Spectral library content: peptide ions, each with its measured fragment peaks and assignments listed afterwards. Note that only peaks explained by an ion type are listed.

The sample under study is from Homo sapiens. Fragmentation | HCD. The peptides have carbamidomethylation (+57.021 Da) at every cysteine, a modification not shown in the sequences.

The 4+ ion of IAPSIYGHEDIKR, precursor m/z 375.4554
BEGIN PEAKS
102.056 (15) "E immonium"
110.072 (65) "H immonium"
136.076 (86) "Y immonium"
157.098 (21) "int(PS-CO)"
157.134 (40) "a2"
173.129 (60) "int(SI-CO)"
175.120 (100) "y1"
185.092 (25) "int(PS)"
185.129 (27) "b2"
201.124 (25) "int(SI)"
208.653 (23) "y3 2+"
303.215 (28) "y2"
399.217 (38) "y6 2+"
416.298 (16) "y3"
427.729 (31) "y7 2+"
438.900 (23) "y11 3+"
509.260 (61) "y8 2+"
531.327 (19) "y4"
565.804 (16) "y9 2+"
609.318 (44) "y10 2+"
660.368 (34) "y5"
797.425 (13) "y6"
854.449 (27) "y7"
1017.509 (20) "y8"
END PEAKS
Match probability: 99%

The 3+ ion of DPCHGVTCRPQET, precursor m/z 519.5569
BEGIN PEAKS
102.055 (42) "y1-H2O"
110.071 (25) "H immonium"
120.065 (100) "y1"
133.043 (17) "C(cam) immonium"
185.092 (35) "a2"
213.086 (32) "b2"
226.118 (15) "int(PQ)"
231.097 (52) "y2-H2O"
258.089 (11) "int(PC)"
298.096 (18) "int(CH)"
333.636 (11) "b6 2+"
474.218 (11) "y4"
542.228 (15) "b9 2+"
551.238 (12) "int(PCHGV)"
567.196 (18) "b5"
654.780 (32) "b11 2+"
666.264 (20) "b6"
719.300 (16) "b12 2+"
772.336 (21) "y6-H2O"
773.330 (15) "y6-NH3"
790.348 (27) "y6"
891.396 (32) "y7"
END PEAKS
Match probability: 99%

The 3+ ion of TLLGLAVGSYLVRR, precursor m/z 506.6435
BEGIN PEAKS
136.076 (20) "Y immonium"
143.118 (20) "int(LG-CO)"
171.113 (13) "int(LG)"
175.119 (30) "y1"
187.144 (100) "a2"
197.129 (7) "b2-H2O"
215.139 (29) "b2"
242.150 (13) "int(GLA)"
284.198 (8) "int(LLG)"
475.283 (6) "y8 2+"
510.802 (14) "y9 2+"
567.343 (7) "y10 2+"
595.853 (34) "y11 2+"
652.397 (44) "y12 2+"
833.464 (15) "y7-NH3"
850.488 (7) "y7"
932.531 (7) "y8-NH3"
END PEAKS
Match probability: 99%